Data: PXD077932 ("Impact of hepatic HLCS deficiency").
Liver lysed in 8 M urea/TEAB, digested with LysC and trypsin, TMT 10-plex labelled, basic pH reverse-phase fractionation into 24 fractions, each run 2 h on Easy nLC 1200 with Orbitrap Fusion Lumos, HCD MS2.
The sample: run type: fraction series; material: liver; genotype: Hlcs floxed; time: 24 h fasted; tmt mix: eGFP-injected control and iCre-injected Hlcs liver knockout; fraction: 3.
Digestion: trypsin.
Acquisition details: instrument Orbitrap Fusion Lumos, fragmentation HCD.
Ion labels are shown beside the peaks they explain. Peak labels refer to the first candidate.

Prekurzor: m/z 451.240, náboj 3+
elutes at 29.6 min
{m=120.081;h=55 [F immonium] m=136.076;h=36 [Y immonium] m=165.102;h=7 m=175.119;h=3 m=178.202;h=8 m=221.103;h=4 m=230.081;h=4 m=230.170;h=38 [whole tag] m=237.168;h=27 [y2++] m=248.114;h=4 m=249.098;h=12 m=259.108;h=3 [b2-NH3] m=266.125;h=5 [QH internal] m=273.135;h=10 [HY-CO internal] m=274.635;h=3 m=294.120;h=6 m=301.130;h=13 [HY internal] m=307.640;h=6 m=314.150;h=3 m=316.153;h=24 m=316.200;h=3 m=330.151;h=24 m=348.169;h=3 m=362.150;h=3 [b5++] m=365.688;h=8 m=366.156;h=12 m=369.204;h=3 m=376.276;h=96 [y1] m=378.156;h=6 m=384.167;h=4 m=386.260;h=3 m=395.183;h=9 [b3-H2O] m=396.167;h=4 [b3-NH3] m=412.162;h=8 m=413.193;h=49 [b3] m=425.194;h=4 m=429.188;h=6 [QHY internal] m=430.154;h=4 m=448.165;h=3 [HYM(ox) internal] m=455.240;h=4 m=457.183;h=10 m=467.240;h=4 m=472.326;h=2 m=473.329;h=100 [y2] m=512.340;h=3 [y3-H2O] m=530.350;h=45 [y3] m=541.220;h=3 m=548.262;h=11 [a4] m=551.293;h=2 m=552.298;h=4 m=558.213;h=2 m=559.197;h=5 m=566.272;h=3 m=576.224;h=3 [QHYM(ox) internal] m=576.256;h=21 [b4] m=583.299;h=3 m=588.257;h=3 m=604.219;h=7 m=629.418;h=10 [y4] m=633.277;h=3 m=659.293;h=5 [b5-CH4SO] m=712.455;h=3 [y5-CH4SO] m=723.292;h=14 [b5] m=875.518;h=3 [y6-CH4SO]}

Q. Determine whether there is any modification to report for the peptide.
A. Yes, it has oxidation on M5 and a TMT 6/10/11-plex tag on K9.

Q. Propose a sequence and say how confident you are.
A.
1) FQHYM(ox)VGPK(tmt): 0.99

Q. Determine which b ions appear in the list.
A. b3, b4 and b5.

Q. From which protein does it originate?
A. Indolethylamine N-methyltransferase (Inmt, P40936), residues 202 to 210.

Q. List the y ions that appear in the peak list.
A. y1, y2, y3 and y4.

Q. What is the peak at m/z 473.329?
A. The annotation at m/z 473.329 is y2, which stands for the last 2 residues (PK), charge 1+.